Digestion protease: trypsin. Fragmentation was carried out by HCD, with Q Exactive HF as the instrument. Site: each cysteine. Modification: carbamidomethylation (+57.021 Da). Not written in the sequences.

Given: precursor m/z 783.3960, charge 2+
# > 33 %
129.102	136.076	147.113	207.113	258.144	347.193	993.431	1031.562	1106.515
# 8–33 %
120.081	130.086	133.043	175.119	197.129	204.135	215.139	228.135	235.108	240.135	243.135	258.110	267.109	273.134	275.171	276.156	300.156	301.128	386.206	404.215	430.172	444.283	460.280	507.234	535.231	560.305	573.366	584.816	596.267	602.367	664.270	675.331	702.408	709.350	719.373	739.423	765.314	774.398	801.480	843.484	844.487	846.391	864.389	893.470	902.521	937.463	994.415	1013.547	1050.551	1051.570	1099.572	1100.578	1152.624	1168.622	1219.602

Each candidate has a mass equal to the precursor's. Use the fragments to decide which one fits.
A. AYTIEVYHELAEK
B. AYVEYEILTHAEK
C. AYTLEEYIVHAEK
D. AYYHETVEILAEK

(D)
Matched b and y ion counts: 7 for A, 5 for B, 5 for C and 19 for D.

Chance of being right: 0.99
Marked peaks: 129.102 = y1-H2O, 130.086 = y1-NH3, 136.076 = Imm-Y, 147.113 = y1, 207.113 = a2, 215.139 = internal EI-CO, 235.108 = b2, 243.135 = internal EI, 258.144 = y2-H2O, 267.109 = internal HE, 273.134 = internal YH-CO, 276.156 = y2, 301.128 = internal YH, 347.193 = y3, 430.172 = internal YHE, 460.280 = y4, 507.234 = a4, 535.231 = b4, 573.366 = y5, 584.816 = y10^2, 664.270 = b5, 702.408 = y6, 765.314 = b6, 774.398 = precursor-H2O^2, 801.480 = y7, 864.389 = b7, 902.521 = y8, 993.431 = b8, 1013.547 = y9-H2O, 1031.562 = y9, 1106.515 = b9, 1168.622 = y10, 1219.602 = b10